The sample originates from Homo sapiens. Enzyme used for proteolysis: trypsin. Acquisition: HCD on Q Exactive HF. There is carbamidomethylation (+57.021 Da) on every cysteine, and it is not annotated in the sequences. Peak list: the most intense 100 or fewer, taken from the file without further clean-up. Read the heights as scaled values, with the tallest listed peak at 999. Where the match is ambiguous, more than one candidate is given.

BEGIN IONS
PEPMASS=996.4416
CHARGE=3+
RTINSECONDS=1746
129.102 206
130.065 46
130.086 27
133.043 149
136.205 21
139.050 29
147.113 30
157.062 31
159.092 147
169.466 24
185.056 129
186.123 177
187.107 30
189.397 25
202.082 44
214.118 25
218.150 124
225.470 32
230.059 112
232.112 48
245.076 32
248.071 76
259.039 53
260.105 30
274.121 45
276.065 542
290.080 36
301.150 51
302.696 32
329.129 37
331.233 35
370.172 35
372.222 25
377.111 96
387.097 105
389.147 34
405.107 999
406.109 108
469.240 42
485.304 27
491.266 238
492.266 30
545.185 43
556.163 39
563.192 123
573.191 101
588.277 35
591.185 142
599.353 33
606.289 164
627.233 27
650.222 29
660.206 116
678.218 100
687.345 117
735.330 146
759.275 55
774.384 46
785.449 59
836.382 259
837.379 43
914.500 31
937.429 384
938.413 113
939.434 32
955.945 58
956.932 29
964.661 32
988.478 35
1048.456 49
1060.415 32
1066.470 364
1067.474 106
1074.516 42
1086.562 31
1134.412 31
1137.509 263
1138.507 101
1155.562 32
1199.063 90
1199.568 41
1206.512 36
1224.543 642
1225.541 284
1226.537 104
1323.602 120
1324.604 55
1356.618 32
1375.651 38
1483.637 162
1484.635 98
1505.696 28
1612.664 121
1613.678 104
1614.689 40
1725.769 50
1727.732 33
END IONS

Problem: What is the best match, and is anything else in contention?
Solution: CDEWSVNSVGKIECVSAETTEDCIAK
Conf.: 99%
Not ruled out: none

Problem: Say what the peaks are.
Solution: b(3) = 405.107; y(11) = 1224.543; b(2) = 276.065; y(8) = 937.429; y(9) = 1066.470; y(11) isotope = 1225.541; y(10) = 1137.509; y(7) = 836.382; y(4) = 491.266; y(1)-H2O = 129.102; int(GK) = 186.123; y(5) = 606.289; y(13) = 1483.637; a(1) = 133.043; W immonium = 159.092; y(6) = 735.330; b(4) = 591.185; y(2) = 218.150; a(4) = 563.192; y(12) = 1323.602; b(5)-H2O = 660.206; b(3) isotope = 406.109; y(9) isotope = 1067.474; b(3)-H2O = 387.097; y(11) 2nd isotope = 1226.537; y(10) isotope = 1138.507; b(5) = 678.218; y(13) isotope = 1484.635; a(3) = 377.111; y(22)++ = 1199.063; a(2) = 248.071; y(17)++ = 955.945; y(12) isotope = 1324.604; b(6)-H2O = 759.275; int(SVN) = 301.150; y(15) = 1725.769; y(9)-H2O = 1048.456; int(CV-CO) = 232.112; int(WS) = 274.121; int(NS) = 202.082; y(7) isotope = 837.379; y(22)++ isotope = 1199.568; int(EC) = 290.080; y(5)-H2O = 588.277; y(3) = 331.233; int(ECV) = 389.147; y(21)++ = 1155.562; b(9)-NH3 = 1060.415; y(24)++ = 1356.618; int(DE) = 245.076; int(SV) = 187.107; y(1) = 147.113; y(4) isotope = 492.266; int(CV) = 260.105; a(5) = 650.222; y(1)-NH3 = 130.086; int(VN) = 214.118; int(SVGK) = 372.222